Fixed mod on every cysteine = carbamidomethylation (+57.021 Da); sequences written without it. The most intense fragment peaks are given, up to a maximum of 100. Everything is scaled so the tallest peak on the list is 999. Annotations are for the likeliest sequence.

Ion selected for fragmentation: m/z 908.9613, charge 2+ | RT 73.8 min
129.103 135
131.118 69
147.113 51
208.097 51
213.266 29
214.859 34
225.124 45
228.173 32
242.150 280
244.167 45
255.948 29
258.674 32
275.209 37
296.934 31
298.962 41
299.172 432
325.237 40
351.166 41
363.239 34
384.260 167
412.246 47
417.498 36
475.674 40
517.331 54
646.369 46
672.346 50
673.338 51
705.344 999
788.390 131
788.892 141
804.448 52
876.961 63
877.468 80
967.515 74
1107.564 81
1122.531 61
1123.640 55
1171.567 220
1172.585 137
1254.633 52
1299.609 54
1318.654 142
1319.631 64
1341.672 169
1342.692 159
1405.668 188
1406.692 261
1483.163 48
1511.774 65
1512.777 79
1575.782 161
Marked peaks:
mz,ion
147.113,y1
275.209,y2
517.331,y4
646.369,y5
804.448,y7
967.515,y8
1318.654,y11
1405.668,y12
1575.782,y14
788.390,y14^2
242.150,b2
299.172,b3
1171.567,b11
129.103,y1-H2O
1107.564,y10-CH4SO
1254.633,y11-CH4SO
1341.672,y12-CH4SO
1511.774,y14-CH4SO
225.124,b2-NH3
876.961,precursor-CH4SO^2
788.892,y14^2 M+1
877.468,precursor-CH4SO^2 M+1
1512.777,y14-CH4SO M+1
ID: LQGISFGM(ox)YSAEELKK
Conf.: 0.99
Modified residues: oxidation on M8 | Molecular formula: C81H129N19O26S | Theoretical neutral mass: 1815.9077 Da | Mass error: +0.2 ppm | Matched intensity: 50% | Cleavages seen: 10 of 15

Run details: The sample under study is from Homo sapiens. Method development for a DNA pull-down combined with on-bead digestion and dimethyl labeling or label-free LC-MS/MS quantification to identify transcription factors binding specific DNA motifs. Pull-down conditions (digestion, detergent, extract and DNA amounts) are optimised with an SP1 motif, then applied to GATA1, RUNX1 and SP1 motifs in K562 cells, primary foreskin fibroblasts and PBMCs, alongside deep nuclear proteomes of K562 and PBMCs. Sample conditions: treatment: SP1 motif DNA; method: label-free; reduction/alkylation: TCEP and MMTS. Proteins were cut into peptides with trypsin. The spectra were recorded with HCD fragmentation.